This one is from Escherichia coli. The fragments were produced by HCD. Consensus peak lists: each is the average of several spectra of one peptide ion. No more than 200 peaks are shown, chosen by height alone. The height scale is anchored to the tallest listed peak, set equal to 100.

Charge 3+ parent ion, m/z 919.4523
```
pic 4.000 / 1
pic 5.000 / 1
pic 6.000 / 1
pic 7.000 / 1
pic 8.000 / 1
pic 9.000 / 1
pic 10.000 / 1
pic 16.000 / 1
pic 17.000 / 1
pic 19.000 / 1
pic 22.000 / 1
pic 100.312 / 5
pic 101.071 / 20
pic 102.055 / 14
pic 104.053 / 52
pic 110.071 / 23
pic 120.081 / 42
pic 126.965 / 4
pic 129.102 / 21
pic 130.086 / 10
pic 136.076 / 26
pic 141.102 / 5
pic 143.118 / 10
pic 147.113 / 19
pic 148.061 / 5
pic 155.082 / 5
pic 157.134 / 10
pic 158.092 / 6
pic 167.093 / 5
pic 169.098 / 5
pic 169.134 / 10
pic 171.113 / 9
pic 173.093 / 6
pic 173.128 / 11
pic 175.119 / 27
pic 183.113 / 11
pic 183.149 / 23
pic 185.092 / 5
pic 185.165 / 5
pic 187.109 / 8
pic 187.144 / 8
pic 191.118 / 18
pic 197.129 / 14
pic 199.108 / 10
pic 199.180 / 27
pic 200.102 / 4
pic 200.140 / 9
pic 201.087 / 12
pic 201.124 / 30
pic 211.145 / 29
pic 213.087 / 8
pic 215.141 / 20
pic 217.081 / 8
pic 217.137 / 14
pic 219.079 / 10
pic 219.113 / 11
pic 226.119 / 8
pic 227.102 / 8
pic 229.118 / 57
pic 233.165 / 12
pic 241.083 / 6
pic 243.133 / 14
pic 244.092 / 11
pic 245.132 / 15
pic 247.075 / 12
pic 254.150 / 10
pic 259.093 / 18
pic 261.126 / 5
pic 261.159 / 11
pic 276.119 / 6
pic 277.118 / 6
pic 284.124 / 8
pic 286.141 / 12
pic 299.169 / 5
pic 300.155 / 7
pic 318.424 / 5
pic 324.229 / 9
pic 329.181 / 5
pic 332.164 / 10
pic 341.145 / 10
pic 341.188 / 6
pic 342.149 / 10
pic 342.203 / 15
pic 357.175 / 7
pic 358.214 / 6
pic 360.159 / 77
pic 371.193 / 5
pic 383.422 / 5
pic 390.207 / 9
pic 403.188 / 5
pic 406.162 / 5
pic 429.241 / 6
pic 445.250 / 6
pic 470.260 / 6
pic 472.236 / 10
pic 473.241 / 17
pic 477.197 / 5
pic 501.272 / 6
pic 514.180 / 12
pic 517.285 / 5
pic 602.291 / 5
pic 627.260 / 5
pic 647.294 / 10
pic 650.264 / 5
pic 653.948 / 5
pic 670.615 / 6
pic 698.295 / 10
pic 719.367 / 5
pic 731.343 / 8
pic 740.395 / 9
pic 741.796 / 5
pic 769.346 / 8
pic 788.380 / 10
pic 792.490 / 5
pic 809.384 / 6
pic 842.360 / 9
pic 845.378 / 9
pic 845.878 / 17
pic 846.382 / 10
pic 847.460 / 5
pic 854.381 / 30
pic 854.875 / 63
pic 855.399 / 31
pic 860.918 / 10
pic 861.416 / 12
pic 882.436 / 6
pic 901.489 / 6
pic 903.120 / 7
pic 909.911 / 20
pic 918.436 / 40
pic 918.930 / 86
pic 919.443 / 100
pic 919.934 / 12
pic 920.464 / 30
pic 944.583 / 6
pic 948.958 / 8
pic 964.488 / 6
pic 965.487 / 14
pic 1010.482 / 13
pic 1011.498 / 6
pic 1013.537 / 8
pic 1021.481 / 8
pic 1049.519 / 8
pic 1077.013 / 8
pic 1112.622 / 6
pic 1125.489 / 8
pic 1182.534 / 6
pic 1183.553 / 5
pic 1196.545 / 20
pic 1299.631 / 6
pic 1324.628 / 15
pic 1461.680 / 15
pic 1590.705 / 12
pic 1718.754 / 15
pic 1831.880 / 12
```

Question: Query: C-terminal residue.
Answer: E, glutamate.

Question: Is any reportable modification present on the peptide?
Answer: Yes. Modification list: a sodium ion in place of a proton on E24.

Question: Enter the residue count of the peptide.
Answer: Length: 24 residues.

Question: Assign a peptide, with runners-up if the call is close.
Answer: {"LDMLIEPIIQEHQADQLAALSEQE + a sodium ion in place of a proton (+21.982 Da) (site open)": "99%"}

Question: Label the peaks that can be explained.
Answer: 101.07 [imm(Q)], 102.06 [imm(E)], 104.05 [imm(M)], 110.07 [imm(H)], 201.12 [a2], 229.12 [b2], 324.23 [internal PII], 332.16 [a3], 342.15 [b3-18], 357.18 [internal DQL], 358.21 [internal MLI], 360.16 [b3], 371.19 [internal IQE], 445.25 [a4], 473.24 [b4], 514.18 [y4], 627.26 [y5], 698.30 [y6], 731.34 [y13(2+)], 769.35 [y7], 882.44 [y8], 919.44 [parent(3+)], 964.49 [y17-17(2+)], 1010.48 [y9], 1011.50 [y9 M+1], 1021.48 [y18(2+)], 1077.01 [y19-18(2+)], 1125.49 [y10], 1196.55 [y11], 1324.63 [y12], 1461.68 [y13], 1590.71 [y14], 1718.75 [y15], 1831.88 [y16]

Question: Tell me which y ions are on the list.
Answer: y4, y5, y6, y7, y8, y9, y10, y11, y12, y13, y14, y15, y16 and y18.